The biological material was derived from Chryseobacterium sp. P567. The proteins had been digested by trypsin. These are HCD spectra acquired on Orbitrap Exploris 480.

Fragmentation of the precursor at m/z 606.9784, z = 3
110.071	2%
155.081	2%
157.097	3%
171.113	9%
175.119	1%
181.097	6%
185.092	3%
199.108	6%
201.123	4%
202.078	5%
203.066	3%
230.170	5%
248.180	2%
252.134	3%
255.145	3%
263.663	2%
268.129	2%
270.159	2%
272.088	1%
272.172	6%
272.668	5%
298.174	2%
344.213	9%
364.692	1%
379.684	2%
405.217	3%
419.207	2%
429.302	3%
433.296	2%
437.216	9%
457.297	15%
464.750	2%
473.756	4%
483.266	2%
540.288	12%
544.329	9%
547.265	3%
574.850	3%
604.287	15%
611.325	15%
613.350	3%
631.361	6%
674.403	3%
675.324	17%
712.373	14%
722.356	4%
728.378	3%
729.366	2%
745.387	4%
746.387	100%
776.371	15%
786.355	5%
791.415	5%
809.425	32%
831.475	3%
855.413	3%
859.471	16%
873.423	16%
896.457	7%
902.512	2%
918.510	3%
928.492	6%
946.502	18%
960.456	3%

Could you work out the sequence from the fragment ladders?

Precursor record: m/z 606.9784 | charge 3+ | neutral mass 1817.913 Da.

The y-ion series, read from the C-terminus, with a start of 19.018 (water plus a proton):
y1 175.119: +156.101 = R
y2 272.172: +97.053 = P
y3 419.207: +147.035 = M(+15.99)
y4 547.265: +128.058 = Q
y5 604.287: +57.022 = G
y6 675.324: +71.037 = A
y7 776.371: +101.047 = T
y8 873.423: +97.052 = P
y9 960.456: +87.033 = S
Remainder from the last y ion to MH+: 858.46 = an unassigned stretch

b series, read from the N-terminus, starting from a proton (1.007):
b1 344.213: +343.206 = N with the terminal +229.16
b2 457.297: +113.084 = L/I
b3 544.329: +87.032 = S
b4 631.361: +87.032 = S
b5 746.387: +115.026 = D
b6 859.471: +113.084 = L/I
b7 946.502: +87.031 = S

The match is (tmt)-NISSDISPTAGQM(ox)PR (calculated mass 1817.914 Da). The steps do not tell L from I, so the letters chosen there are not shown by the ladders.

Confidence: 99%
Assignments: 157.097 internal SP-CO, 171.113 internal PT-CO, 175.119 y1, 181.097 internal PT-H2O, 185.092 internal SP, 199.108 internal PT, 201.123 internal IS, 203.066 internal SD, 230.170 intact tag, 255.145 y2-NH3, 272.172 y2, 298.174 internal ISP, 344.213 b1, 379.684 y7-H2O^2+, 405.217 y8-CH4SO^2+, 419.207 y3, 429.302 a2, 437.216 y8^2+, 457.297 b2, 483.266 y4-CH4SO, 540.288 y5-CH4SO, 544.329 b3, 547.265 y4, 604.287 y5, 611.325 y6-CH4SO, 613.350 b4-H2O, 631.361 b4, 675.324 y6, 712.373 y7-CH4SO, 728.378 b5-H2O, 729.366 b5-NH3, 746.387 b5, 776.371 y7, 809.425 y8-CH4SO, 831.475 a6, 855.413 y8-H2O, 859.471 b6, 873.423 y8, 896.457 y9-CH4SO, 918.510 a7, 928.492 b7-H2O, 946.502 b7, 960.456 y9